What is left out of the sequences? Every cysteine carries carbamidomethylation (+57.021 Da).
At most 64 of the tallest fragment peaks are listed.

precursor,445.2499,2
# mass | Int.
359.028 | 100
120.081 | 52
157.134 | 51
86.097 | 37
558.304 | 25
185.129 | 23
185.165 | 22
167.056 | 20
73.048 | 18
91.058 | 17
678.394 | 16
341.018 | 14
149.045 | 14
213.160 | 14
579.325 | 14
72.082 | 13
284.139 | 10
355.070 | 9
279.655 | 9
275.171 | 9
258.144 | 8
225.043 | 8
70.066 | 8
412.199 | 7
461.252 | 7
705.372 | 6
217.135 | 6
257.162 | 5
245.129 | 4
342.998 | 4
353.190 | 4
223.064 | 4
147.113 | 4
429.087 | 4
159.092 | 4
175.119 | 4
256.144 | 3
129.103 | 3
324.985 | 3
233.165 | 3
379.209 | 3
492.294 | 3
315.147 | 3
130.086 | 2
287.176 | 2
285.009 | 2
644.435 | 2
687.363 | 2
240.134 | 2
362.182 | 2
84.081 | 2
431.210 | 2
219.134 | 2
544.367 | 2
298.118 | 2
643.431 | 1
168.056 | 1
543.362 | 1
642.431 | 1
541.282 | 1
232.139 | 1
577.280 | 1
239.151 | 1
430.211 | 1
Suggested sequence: ALFPWQK
Probability: 0.99
Formula: C45H64N10O9; Error: -0.6 ppm; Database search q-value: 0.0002; Organism: Frankia alni; Precursor neutral mass: 888.485 Da
Interpreted peaks:
- immonium P, 70.066
- immonium K-NH3, 84.081
- immonium L/I, 86.097
- immonium F, 120.081
- y1-H2O, 129.103
- y1-NH3, 130.086
- y1, 147.113
- a2, 157.134
- immonium W, 159.092
- b2, 185.129
- y2-H2O, 257.162
- y2-NH3, 258.144
- y2, 275.171
- y4^2+, 279.655
- y5^2+, 353.190
- int(PWQ), 412.199
- int(FPW), 431.210
- y3, 461.252
- y4-NH3, 541.282
- y4, 558.304
- y5, 705.372
Probably co-isolated: VLVSIFGR (2+, m/z 445.78): y1 175.119, b2 213.160, y2 232.139, y3 379.209, y4 492.294, y5 579.325, y6 678.394

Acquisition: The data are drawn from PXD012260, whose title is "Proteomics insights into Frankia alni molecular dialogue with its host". The biological source of the sample is Frankia alni ACN14a. The sample: strain: ACN14a. Digestion of the proteins employed trypsin. Which instrument? Q Exactive.